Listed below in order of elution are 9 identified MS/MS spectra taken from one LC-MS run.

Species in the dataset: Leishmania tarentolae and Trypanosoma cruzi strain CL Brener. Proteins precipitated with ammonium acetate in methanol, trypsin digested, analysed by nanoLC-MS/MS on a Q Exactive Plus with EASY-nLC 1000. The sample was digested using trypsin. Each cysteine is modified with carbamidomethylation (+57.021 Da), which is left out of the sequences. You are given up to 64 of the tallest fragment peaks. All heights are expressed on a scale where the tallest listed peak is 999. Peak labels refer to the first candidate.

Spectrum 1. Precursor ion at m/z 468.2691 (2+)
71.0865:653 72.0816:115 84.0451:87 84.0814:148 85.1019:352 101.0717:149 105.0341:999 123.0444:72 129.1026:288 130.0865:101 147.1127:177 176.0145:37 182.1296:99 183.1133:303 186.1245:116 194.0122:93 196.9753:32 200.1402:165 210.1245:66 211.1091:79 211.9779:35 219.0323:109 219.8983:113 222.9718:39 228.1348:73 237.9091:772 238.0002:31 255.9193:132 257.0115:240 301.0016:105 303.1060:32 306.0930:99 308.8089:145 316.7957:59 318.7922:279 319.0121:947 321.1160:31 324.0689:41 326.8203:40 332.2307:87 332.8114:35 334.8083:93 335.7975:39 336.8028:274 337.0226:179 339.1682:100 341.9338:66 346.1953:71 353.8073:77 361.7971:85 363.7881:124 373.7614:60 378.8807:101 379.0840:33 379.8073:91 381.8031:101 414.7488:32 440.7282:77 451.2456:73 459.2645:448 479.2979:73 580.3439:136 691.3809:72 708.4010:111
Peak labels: {"y1 +K": 147.11, "y3 +GK": 332.23, "y4 +F": 479.30, "y5 +T": 580.34, "y6 +Q": 708.40, "b2 +QV": 228.13, "y1-H2O": 129.10, "y1-NH3": 130.09, "y6-NH3": 691.38, "y6-NH3 2+": 346.20, "b2-H2O": 210.12, "b2-NH3": 211.11, "b3-NH3": 339.17, "a1": 101.07, "a2": 200.14, "p-H2O 2+": 459.26, "immonium V": 72.08, "immonium Q-NH3": 84.05, "immonium K-NH3": 84.08}
Rank 1: QVQTFGKK (prob. 99%)
Formula: C42H70N12O12

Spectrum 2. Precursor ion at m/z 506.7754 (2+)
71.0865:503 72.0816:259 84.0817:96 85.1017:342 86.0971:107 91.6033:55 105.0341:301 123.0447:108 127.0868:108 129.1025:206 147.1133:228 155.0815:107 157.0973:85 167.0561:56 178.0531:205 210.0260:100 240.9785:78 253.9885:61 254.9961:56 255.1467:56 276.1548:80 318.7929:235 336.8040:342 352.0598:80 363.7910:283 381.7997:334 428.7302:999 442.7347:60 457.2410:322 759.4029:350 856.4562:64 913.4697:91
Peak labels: {"y1 +K": 147.11, "y2 +E": 276.15, "y7": 759.40, "y8 +P": 856.46, "y8 2+": 428.73, "y9 +G": 913.47, "y9 2+": 457.24, "b2 +VG": 157.10, "a2": 129.10, "int(GP-CO)": 127.09, "int(GP)": 155.08, "immonium V": 72.08, "immonium K-NH3": 84.08, "immonium L/I": 86.10}
Rank 1: VGPGANQIEK (prob. 99%)
Formula: C43H73N13O15

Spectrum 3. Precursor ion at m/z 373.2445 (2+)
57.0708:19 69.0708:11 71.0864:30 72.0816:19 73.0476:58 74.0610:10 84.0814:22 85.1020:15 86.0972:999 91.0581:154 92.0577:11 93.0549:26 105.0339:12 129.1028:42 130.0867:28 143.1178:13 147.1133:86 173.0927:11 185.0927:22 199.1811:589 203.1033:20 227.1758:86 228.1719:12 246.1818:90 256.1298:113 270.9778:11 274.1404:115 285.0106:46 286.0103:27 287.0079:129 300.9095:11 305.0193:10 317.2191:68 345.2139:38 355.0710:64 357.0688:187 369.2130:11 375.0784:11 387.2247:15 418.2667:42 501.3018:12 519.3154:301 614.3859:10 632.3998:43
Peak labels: {"y1 +K": 147.11, "y2 +V": 246.18, "y3 +A": 317.22, "y4 +T": 418.27, "y5 +T": 519.32, "y6 +I": 632.40, "b2 +LI": 227.18, "y1-H2O": 129.10, "y1-NH3": 130.09, "y2-H2O": 228.17, "y5-H2O": 501.30, "y6-H2O": 614.39, "a2": 199.18, "int(TA)": 173.09, "int(TT-H2O)": 185.09, "int(TT)": 203.10, "int(TTA-H2O)": 256.13, "int(TTA)": 274.14, "int(ITTA)": 387.22, "immonium V": 72.08, "immonium T": 74.06, "immonium K-NH3": 84.08, "immonium L/I": 86.10}
Rank 1: LITTAVK (prob. 99%)
Formula: C34H64N8O10

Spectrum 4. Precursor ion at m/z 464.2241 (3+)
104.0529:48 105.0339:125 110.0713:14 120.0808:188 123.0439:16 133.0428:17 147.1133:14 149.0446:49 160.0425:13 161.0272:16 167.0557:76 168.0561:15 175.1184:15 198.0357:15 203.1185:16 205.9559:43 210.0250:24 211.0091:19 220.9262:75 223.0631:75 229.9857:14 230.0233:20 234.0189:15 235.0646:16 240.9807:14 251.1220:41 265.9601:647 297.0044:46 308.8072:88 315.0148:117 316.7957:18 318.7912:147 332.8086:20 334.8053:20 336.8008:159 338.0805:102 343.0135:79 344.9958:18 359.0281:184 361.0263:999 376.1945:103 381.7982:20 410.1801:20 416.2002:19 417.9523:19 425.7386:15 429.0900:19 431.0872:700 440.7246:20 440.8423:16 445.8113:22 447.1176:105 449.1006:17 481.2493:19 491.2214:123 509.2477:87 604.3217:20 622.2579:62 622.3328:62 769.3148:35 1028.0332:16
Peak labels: {"y1 +R": 175.12, "y4 +GGS": 376.19, "y5 +D": 491.22, "y6 +M": 622.26, "b5": 410.18, "b6 +V": 509.25, "b7 +L": 622.33, "b7-H2O": 604.32, "a6": 481.25, "immonium M": 104.05, "immonium H": 110.07, "immonium F": 120.08}
Rank 1: HTGGGVLFMDGGSR (prob. 99%)
Formula: C58H91N19O19S

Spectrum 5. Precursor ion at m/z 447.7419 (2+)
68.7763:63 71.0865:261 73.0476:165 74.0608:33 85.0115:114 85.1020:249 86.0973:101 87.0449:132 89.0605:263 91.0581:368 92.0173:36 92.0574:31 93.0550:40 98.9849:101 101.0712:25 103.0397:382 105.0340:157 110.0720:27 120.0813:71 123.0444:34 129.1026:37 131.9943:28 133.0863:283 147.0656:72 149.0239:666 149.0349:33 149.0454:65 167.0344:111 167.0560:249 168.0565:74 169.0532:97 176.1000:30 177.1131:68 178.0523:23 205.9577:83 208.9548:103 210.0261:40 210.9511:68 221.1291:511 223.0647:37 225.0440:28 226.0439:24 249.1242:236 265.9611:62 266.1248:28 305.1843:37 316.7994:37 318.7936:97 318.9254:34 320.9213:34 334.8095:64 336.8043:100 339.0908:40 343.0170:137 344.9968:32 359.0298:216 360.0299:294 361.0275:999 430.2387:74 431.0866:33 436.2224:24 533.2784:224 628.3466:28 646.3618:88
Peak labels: {"y3 +GTK": 305.18, "y4 +M": 436.22, "y5 +P": 533.28, "y6 +L": 646.36, "b2 +TF": 249.12, "y1-H2O": 129.10, "y6-H2O": 628.35, "a1": 74.06, "a2": 221.13, "immonium L/I": 86.10, "immonium F": 120.08}
Rank 1: TFLPMGTK (prob. 98%)
Formula: C41H67N9O11S

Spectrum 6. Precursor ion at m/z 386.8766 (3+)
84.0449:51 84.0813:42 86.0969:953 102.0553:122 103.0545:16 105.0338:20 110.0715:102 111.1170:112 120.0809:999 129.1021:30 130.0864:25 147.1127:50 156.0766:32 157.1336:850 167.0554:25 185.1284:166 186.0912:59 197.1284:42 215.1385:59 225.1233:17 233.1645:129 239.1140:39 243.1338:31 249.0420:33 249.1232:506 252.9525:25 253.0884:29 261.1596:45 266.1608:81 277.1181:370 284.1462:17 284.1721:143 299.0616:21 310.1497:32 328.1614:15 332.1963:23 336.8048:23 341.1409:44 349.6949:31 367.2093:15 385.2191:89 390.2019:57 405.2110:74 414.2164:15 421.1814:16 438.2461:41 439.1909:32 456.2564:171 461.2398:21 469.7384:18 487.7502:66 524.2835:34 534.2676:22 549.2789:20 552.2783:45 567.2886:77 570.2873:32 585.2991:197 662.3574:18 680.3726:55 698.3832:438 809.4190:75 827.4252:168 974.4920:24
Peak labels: {"y1 +K": 147.11, "y2 +H": 284.17, "y3 +T": 385.22, "y4 +A": 456.26, "y5 +E": 585.30, "y6 +L": 698.38, "y6 2+": 349.69, "y7 +E": 827.43, "y7 2+": 414.22, "y8 +F": 974.49, "y8 2+": 487.75, "b2 +AL": 185.13, "b3 +F": 332.20, "b4 +E": 461.24, "y1-H2O": 129.10, "y1-NH3": 130.09, "y2-H2O": 266.16, "y3-H2O": 367.21, "y4-H2O": 438.25, "y5-H2O": 567.29, "y5-H2O 2+": 284.15, "y6-H2O": 680.37, "y7-H2O": 809.42, "y7-H2O 2+": 405.21, "a2": 157.13, "int(EL-CO)": 215.14, "int(EL-H2O)": 225.12, "int(LF-CO)": 233.16, "int(TH)": 239.11, "int(EL)": 243.13, "int(FE-CO)": 249.12, "int(LF)": 261.16, "int(FE)": 277.12, "int(ATH)": 310.15, "int(LFE)": 390.20, "int(EATH)": 439.19, "immonium E-H2O": 84.04, "immonium K-NH3": 84.08, "immonium L/I": 86.10, "immonium E": 102.06, "immonium H": 110.07, "immonium F": 120.08}
Rank 1: ALFELEATHK (prob. 99%)
Formula: C53H83N13O16

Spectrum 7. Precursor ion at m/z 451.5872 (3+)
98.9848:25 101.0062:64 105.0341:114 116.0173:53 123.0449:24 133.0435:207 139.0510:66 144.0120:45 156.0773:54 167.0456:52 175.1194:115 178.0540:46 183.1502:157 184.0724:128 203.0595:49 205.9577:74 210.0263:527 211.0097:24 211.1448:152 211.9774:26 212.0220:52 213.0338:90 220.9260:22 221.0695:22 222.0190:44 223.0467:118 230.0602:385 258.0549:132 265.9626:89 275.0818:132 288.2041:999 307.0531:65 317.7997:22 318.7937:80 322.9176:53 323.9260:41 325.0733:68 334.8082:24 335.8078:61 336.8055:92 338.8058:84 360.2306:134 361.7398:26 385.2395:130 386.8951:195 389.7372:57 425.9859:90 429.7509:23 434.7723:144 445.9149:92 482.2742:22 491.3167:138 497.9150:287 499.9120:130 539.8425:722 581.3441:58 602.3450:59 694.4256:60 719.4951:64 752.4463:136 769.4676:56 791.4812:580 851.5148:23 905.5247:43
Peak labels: {"y1 +R": 175.12, "y2 +L": 288.20, "y6": 769.47, "y6 2+": 385.24, "y7 2+ +V": 434.77, "y8 2+ +I": 491.32, "y9 2+ +P": 539.84, "y9 3+": 360.23, "b2 +CN": 275.08, "y6-NH3": 752.45, "y7-NH3": 851.51, "b2-NH3": 258.05, "a1": 133.04, "p-NH3 3+": 445.91, "int(PLRD)": 482.27}
Rank 1: CNPIVPLRDLR (prob. 99%)
Formula: C58H101N19O16S

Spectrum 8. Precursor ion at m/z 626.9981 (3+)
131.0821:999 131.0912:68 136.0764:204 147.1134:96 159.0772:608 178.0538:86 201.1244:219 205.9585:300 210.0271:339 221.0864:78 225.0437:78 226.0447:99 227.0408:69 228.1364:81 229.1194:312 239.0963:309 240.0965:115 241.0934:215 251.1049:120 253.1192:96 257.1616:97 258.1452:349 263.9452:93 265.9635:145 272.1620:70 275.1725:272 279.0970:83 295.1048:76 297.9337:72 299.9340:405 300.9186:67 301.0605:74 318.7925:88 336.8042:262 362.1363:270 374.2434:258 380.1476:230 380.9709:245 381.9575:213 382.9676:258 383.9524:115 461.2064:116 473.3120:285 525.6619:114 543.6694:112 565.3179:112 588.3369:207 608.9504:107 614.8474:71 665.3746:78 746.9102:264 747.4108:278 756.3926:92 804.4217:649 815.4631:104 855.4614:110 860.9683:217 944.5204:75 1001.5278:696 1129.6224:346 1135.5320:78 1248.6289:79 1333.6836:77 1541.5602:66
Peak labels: {"y1 +K": 147.11, "y2 +Q": 275.17, "y3 +V": 374.24, "y4 +V": 473.31, "y5 +D": 588.34, "y7 +NI": 815.46, "y8 +E": 944.52, "y9 +G": 1001.53, "y10 +K": 1129.62, "y10 2+": 565.32, "y11 2+ +V": 614.85, "y12 2+ +T": 665.37, "y13 2+ +Y": 746.91, "y14 2+ +D": 804.42, "y15 2+ +I": 860.97, "b2 +SA": 159.08, "b3 +I": 272.16, "y2-H2O": 257.16, "y2-NH3": 258.15, "a2": 131.08, "int(TV)": 201.12, "int(NI)": 228.14, "int(ID)": 229.12, "int(DY-CO)": 251.10, "int(DY)": 279.10, "int(DYT-H2O)": 362.14, "int(DYT)": 380.15, "immonium Y": 136.08, "y13 2+ isotope": 747.41}
Rank 1: SAIDYTVKGENIDVVQK (prob. 99%)
Formula: C82H135N21O29

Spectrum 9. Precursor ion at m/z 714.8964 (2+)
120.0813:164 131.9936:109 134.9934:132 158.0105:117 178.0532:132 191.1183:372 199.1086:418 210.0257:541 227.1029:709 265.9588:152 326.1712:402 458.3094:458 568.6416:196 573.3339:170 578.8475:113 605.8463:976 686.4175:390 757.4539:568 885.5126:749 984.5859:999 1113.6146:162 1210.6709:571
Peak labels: {"y4": 458.31, "y5 +D": 573.33, "y6 +L": 686.42, "y7 +A": 757.45, "y8 +Q": 885.51, "y9 +V": 984.59, "y10 +E": 1113.61, "y11 +P": 1210.67, "y11 2+": 605.85, "a2": 191.12, "int(PE-CO)": 199.11, "int(PE)": 227.10, "int(PEV)": 326.17, "immonium F": 120.08}
Rank 1: AFPEVQALDGLLR (prob. 99%)
Formula: C65H105N17O19